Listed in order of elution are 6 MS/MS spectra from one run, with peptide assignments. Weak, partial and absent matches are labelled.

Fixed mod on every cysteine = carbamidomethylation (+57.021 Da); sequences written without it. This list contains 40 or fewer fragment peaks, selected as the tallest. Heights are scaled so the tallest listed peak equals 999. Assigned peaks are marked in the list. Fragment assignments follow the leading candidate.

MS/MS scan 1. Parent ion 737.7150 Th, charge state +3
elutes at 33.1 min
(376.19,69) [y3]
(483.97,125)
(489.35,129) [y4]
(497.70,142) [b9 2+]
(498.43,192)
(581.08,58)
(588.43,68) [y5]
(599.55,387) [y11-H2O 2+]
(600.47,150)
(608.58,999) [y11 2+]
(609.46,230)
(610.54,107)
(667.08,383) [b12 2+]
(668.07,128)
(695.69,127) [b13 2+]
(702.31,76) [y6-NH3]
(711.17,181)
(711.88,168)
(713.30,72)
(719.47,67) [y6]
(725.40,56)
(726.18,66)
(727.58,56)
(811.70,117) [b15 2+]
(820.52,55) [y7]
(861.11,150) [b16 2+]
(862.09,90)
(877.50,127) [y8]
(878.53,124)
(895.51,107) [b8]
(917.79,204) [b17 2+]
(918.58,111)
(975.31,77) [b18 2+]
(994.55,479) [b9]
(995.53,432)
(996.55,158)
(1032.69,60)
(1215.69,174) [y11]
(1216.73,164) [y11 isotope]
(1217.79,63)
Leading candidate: VIGGHWNMVPQLGTMVIDNK as its M+2 isotope [firm, 99%]
Bond coverage: 9 of 19
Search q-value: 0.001
Measured neutral mass: 2210.123 Da (M+2 peak)

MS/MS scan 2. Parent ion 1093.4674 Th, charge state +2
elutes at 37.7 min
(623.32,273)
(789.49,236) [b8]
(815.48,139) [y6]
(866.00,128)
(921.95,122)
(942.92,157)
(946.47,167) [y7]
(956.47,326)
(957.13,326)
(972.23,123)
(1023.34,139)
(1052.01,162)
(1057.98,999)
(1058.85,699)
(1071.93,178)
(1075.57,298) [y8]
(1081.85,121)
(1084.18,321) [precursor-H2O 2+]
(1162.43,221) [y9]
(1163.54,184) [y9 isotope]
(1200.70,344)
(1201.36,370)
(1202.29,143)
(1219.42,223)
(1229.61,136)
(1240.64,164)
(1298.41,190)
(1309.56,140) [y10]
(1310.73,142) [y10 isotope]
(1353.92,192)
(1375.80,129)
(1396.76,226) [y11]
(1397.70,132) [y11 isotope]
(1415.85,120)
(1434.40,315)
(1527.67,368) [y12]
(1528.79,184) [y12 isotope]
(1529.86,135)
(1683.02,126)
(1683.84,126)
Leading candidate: SDVVTGVMSFSEMENMMYK as its M+1 isotope [good, 90%]
Bond coverage: 7 of 18
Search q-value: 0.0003
Measured neutral mass: 2184.920 Da (M+1 peak)

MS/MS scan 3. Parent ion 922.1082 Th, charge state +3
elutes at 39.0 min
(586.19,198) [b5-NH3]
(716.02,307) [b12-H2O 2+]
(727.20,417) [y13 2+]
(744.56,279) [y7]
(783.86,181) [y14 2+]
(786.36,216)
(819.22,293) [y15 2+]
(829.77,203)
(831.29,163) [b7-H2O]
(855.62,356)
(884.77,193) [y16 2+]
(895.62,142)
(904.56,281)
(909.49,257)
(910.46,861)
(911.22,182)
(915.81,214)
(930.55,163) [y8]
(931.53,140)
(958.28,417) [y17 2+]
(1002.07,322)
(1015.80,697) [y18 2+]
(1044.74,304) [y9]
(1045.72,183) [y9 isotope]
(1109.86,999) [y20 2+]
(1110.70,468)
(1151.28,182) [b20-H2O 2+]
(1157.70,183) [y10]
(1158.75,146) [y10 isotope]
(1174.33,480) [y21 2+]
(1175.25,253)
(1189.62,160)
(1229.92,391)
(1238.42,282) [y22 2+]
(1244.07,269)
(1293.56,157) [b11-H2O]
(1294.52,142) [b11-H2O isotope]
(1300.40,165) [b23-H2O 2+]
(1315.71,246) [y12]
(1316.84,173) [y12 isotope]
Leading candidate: QCQEGMDFMAIHSALNWSVLNALK as its M+1 isotope [firm, 98%]
Bond coverage: 14 of 23
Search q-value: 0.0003
Measured neutral mass: 2763.303 Da (M+1 peak)

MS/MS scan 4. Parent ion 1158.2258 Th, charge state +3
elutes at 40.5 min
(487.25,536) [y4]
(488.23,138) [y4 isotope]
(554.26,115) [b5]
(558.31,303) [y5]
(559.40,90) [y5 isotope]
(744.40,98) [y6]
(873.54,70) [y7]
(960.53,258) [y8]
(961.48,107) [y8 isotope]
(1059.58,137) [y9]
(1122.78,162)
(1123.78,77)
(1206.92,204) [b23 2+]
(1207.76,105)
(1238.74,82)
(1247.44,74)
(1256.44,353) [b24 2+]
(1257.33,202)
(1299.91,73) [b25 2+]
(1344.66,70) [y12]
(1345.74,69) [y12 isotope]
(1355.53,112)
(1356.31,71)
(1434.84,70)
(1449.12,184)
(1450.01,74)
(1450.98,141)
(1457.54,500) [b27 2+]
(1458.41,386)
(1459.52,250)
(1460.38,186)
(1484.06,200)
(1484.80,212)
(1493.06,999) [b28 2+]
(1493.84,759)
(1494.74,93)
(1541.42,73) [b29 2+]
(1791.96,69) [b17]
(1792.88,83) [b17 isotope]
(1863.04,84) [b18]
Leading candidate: FATAYPGTPSTEILENVATYDGIVSEWAPNEK as its M+2 isotope [tentative, 50%] / FATAYPGTPSTEILEN(+0.98)VATYDGIVSEWAPNEK as its M+1 isotope [tentative, 40%]
The extra dalton could be deamidation or an isotope peak.
Measured neutral mass: 3471.656 Da (M+2 peak)

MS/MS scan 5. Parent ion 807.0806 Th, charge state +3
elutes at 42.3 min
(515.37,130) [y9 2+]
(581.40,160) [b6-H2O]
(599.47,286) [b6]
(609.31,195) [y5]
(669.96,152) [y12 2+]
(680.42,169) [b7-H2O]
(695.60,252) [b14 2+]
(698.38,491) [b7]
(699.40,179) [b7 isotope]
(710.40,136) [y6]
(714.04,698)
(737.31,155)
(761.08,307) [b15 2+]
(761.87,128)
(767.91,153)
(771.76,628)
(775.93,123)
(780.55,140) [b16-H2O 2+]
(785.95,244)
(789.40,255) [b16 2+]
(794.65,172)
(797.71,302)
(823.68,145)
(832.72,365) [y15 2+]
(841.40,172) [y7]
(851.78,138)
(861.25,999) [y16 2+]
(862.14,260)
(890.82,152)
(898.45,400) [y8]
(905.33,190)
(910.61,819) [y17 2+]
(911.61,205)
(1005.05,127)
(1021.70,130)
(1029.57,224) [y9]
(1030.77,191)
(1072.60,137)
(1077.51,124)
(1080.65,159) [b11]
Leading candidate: GIDLTVVGPEVPLVMGMTDAFEK as its M+1 isotope [good, 90%]
Bond coverage: 9 of 22
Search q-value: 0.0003
Measured neutral mass: 2418.220 Da (M+1 peak)

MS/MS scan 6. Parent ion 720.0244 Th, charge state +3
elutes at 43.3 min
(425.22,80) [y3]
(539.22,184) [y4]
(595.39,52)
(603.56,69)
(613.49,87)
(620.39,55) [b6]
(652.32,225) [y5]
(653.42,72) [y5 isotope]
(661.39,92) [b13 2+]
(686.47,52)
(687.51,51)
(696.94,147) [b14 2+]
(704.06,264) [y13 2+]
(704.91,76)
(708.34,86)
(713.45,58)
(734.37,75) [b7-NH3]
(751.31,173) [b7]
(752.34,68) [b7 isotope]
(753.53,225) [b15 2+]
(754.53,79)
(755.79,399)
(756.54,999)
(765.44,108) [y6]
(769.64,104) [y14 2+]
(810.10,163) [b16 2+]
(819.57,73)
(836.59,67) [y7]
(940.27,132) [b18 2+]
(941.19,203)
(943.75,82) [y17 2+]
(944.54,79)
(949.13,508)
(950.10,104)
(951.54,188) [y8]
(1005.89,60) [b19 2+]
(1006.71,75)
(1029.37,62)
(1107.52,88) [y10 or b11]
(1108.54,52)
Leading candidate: ASIYNAMPMAGVDALINFMK as its M+1 isotope [firm, 99%]
Bond coverage: 11 of 19
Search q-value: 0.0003
Measured neutral mass: 2157.051 Da (M+1 peak)

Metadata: Biological source: Eubacterium limosum. Anaerobic cultures harvested at OD600 0.45; cryogrinding, RIPA and urea/thiourea lysis, TCA precipitation, trypsin digestion; 2D LC (high-pH C18, 8 fractions, then low-pH C18) on Orbitrap Fusion with CID/ETD ion-trap MS2. Recorded for this sample: strain: ATCC 8486; material: cells; medium: defined medium with 50 mM proline betaine; treatment: growth substrate proline betaine. The proteins were cleaved with trypsin. Acquisition was done on Orbitrap Fusion. Fragment m/z values are accurate only to about 0.5.